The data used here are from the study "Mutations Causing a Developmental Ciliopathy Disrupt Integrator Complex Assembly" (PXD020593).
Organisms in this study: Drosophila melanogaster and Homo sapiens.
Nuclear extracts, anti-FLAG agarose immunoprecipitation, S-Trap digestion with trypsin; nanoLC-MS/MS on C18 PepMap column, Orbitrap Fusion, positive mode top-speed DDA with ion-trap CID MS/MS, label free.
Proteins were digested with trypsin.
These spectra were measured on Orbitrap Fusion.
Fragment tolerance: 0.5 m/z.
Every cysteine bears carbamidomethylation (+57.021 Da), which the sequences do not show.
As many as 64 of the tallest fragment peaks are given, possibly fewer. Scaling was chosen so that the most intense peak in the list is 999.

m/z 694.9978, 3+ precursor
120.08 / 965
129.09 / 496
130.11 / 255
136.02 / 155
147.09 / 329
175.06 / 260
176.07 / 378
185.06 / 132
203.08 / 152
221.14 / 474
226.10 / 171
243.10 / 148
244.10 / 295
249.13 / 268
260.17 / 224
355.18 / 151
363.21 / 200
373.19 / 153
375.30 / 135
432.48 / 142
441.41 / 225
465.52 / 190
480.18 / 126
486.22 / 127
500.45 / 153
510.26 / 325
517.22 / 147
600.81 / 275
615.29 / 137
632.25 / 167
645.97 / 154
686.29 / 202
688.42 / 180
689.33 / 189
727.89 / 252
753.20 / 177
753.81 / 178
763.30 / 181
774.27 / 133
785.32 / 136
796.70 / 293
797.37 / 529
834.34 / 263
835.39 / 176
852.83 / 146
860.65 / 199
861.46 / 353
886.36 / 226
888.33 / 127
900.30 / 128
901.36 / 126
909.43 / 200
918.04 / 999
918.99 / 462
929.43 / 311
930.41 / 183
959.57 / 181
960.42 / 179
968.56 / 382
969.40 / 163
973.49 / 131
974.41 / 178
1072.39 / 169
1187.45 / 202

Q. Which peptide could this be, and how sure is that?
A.
1. FTNQSASREDIAMDQEIK 0.99

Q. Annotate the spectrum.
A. [(918.04, "y16++"), (120.08, "imm. F"), (797.37, "y14++"), (129.09, "y1-H2O"), (221.14, "a2"), (968.56, "y17++"), (147.09, "y1"), (929.43, "y8-H2O"), (249.13, "b2"), (834.34, "y7"), (260.17, "y2"), (363.21, "b3"), (689.33, "prec-H2O+++"), (930.41, "y8-H2O M+1"), (763.30, "y6"), (753.81, "y13++"), (835.39, "y7 M+1"), (632.25, "y5"), (243.10, "y2-NH3"), (517.22, "y4"), (615.29, "y5-NH3")]